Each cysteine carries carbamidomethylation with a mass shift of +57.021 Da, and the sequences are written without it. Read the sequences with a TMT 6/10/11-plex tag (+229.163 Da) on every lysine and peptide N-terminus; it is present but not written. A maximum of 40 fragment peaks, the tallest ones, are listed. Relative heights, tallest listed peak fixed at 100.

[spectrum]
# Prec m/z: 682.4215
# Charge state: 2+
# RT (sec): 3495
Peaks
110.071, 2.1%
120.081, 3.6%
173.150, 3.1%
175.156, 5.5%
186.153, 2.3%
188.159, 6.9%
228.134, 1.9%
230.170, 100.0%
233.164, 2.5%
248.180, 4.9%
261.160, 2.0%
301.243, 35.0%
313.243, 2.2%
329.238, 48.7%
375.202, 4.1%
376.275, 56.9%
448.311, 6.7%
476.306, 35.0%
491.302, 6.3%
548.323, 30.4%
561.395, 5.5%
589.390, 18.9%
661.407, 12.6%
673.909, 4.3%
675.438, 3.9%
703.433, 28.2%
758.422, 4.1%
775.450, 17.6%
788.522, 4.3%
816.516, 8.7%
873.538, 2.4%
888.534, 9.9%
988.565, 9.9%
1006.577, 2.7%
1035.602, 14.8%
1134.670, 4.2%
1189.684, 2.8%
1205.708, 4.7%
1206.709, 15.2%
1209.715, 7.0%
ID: VFLNIGDK (0.99)
Formula: C58[13C]8H108N12[15N]2O16; Precursor mass error: +0.6 ppm; Matched intensity: 88%; Backbone bonds with an ion: 7 of 7; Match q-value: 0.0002; Measured neutral mass: 1362.828 Da
Explained peaks: 120.08 Imm-F; 228.13 internal LN; 230.17 whole tag; 233.16 internal FL-CO; 261.16 internal FL; 301.24 a1; 329.24 b1; 375.20 internal FLN; 376.28 y1; 448.31 a2; 476.31 b2; 491.30 y2; 548.32 y3; 561.40 a3; 589.39 b3; 661.41 y4; 673.91 precursor-NH3²⁺; 675.44 a4; 703.43 b4; 758.42 y5-NH3; 775.45 y5; 788.52 a5; 816.52 b5; 873.54 b6; 888.53 y6; 988.57 b7; 1035.60 y7

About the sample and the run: The peptides come from proteins digested with trypsin.